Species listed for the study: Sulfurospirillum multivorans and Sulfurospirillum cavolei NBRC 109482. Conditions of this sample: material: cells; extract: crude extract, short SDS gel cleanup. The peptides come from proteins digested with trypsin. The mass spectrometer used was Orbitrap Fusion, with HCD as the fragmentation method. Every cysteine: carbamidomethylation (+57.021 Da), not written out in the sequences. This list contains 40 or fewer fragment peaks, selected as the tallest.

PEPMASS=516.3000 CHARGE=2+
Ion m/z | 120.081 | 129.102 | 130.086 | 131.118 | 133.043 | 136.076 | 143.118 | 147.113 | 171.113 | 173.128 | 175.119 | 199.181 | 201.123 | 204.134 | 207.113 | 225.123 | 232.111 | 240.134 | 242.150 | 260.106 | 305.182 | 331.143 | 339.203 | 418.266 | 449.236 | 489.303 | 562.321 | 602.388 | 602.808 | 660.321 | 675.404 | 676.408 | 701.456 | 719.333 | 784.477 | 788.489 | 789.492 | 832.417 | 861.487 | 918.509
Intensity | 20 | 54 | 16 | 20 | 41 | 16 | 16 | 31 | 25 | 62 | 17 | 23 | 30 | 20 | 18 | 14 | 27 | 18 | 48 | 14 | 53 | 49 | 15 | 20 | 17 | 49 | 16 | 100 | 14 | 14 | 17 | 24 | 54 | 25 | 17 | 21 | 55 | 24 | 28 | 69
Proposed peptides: {"LGCVIAITGK": "99%"}
Chemical formula: C45H82N12O13S | Explained intensity: 55% | Protein match: Hydroxyethylthiazole kinase (thiM, A0AA86AMY8) | Location: 161-170 | Protein's organism: Sulfurospirillum multivorans | Neutral mass: 1030.585 Da | Order not shown by the fragments: none
Peak identities:
y6: 602.39
y9: 918.51
y1-H2O: 129.10
y7: 701.46
y3: 305.18
b3: 331.14
y5: 489.30
C(cam) immonium: 133.04
y1: 147.11
y8: 861.49
internal-CV-CO: 232.11
b2: 171.11
y4: 418.27
y2: 204.13
a2: 143.12
y1-NH3: 130.09
internal-CV: 260.11
Apparently also in the isolation window: IQILLTNSK, 2+, precursor 515.32. Ions: b2 242.15, y4 449.24, y5 562.32, y6 675.40, y7 788.49